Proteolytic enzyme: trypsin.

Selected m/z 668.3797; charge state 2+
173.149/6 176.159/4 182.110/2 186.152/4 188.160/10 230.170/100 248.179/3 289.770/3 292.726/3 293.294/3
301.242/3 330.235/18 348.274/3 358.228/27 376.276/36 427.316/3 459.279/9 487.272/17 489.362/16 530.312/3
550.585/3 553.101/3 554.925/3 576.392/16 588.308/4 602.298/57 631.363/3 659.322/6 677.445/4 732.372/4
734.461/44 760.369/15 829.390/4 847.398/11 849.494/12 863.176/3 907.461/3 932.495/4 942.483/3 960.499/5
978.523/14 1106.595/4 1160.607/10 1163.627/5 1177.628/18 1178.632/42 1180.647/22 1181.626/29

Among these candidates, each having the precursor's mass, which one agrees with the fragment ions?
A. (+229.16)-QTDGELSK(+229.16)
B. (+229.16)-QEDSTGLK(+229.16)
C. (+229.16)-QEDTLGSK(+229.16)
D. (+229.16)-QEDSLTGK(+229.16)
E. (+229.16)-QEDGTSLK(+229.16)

Option E. The counts of b and y ions that match are 7 for A, 10 for B, 8 for C, 8 for D and 13 for E.

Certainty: 0.99
Fragment assignments: tag ion at 230.170, b3 at 602.298, y5 at 734.461, y1 at 376.276, b1 at 358.228, a1 at 330.235, b2 at 487.272, y3 at 576.392, y2 at 489.362, b5 at 760.369, y7 at 978.523, y6 at 849.494, b6 at 847.398, a2 at 459.279, b4 at 659.322, y4 at 677.445, a5 at 732.372, b6-H2O at 829.390, b7-H2O at 942.483